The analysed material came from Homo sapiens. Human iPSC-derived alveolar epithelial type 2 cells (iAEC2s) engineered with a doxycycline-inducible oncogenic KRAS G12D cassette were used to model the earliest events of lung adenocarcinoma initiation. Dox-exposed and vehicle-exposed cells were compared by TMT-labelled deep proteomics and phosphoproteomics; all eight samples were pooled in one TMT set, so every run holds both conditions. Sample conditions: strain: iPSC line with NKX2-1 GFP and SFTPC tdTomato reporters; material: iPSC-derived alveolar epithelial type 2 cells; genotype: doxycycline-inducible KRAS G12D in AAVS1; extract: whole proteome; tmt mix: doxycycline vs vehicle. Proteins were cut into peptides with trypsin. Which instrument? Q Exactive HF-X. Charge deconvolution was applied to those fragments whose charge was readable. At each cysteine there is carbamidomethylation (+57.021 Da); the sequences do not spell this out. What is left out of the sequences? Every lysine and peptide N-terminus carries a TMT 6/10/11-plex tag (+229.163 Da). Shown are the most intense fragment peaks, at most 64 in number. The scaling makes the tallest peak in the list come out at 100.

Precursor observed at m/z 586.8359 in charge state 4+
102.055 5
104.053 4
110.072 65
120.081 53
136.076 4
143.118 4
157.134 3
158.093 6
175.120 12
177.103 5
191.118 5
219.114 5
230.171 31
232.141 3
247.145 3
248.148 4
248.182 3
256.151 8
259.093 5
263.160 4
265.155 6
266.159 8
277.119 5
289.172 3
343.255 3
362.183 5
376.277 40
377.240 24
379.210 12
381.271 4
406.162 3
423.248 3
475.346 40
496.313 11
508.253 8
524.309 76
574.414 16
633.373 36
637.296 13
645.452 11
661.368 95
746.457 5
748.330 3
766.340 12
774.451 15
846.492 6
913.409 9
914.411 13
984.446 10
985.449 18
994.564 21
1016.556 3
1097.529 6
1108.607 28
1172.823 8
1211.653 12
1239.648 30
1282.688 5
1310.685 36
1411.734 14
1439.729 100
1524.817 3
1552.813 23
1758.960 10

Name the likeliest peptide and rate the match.
EKYDNMAELFAVVK
Chance of being right: 0.99

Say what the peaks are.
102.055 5 immonium E
104.053 4 immonium M
110.072 65 unknown
120.081 53 immonium F
136.076 4 immonium Y
143.118 4 unknown
157.134 3 unknown
158.093 6 unknown
175.120 12 unknown
177.103 5 unknown
191.118 5 unknown
219.114 5 unknown
230.171 31 tag ion
232.141 3 unknown
247.145 3 unknown
248.148 4 unknown
248.182 3 unknown
256.151 8 unknown
259.093 5 unknown
263.160 4 unknown
265.155 6 unknown
266.159 8 unknown
277.119 5 unknown
289.172 3 unknown
343.255 3 unknown
362.183 5 unknown
376.277 40 y1
377.240 24 unknown
379.210 12 unknown
381.271 4 unknown
406.162 3 unknown
423.248 3 unknown
475.346 40 y2
496.313 11 unknown
508.253 8 unknown
524.309 76 unknown
574.414 16 y3
633.373 36 unknown
637.296 13 unknown
645.452 11 y4
661.368 95 unknown
746.457 5 unknown
748.330 3 unknown
766.340 12 unknown
774.451 15 unknown
846.492 6 unknown
913.409 9 unknown
914.411 13 unknown
984.446 10 unknown
985.449 18 unknown
994.564 21 b4
1016.556 3 unknown
1097.529 6 unknown
1108.607 28 b5
1172.823 8 unknown
1211.653 12 a6
1239.648 30 b6
1282.688 5 a7
1310.685 36 b7
1411.734 14 a8
1439.729 100 b8
1524.817 3 a9
1552.813 23 b9
1758.960 10 unknown